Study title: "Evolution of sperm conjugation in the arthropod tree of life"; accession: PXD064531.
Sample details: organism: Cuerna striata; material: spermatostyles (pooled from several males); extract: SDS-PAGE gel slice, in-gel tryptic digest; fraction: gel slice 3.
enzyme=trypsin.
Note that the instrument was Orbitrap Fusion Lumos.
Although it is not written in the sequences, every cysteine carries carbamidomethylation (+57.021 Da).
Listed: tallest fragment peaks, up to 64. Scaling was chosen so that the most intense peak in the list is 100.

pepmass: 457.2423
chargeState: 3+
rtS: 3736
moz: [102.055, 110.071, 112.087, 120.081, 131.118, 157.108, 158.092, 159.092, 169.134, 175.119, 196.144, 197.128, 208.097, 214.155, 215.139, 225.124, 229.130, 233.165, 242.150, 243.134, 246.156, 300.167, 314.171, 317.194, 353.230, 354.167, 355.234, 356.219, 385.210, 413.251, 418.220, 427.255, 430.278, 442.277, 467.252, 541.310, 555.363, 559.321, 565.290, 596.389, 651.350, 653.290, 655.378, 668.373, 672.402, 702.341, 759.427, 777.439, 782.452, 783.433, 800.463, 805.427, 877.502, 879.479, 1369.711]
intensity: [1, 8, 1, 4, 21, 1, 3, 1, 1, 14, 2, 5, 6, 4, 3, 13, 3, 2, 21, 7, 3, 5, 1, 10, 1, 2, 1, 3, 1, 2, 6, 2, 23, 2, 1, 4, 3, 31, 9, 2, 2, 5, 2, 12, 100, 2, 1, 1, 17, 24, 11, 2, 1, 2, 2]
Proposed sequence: RPVLSDHFGWR (prob. 99%)
Modified residues: none
Formula: C63H92N20O15
Calculated monoisotopic mass: 1368.7051 Da
Precursor mass error: -0.0 ppm
Bonds covered: 5 of 10
Protein: Uncharacterized protein (g.22233, A0A1B6F4N5)
Location: 30-40
Observed mass: 1368.705 Da
Stretches of unproven order: R1-V3, L4-D6, G9-W10
Explained peaks:
175.119 → y1+
418.220 → y3+
565.290 → y4+
702.341 → y5+
353.230 → b3+
668.373 → b6+
805.427 → b7+
157.108 → y1-H2O+
158.092 → y1-NH3+
651.350 → b6-NH3+
777.439 → a7+
1369.711 → precursor+
110.071 → imm(H)
112.087 → imm(R-NH3)
120.081 → imm(F)
159.092 → imm(W)
Further peaks fit a co-eluting peptide: LQLEIAAR (2+, m/z 457.28): b2+ 242.150, y2+ 246.156, y3+ 317.194, b3+ 355.234, y4+ 430.278, y5+ 559.321, y6+ 672.402, y7+ 800.463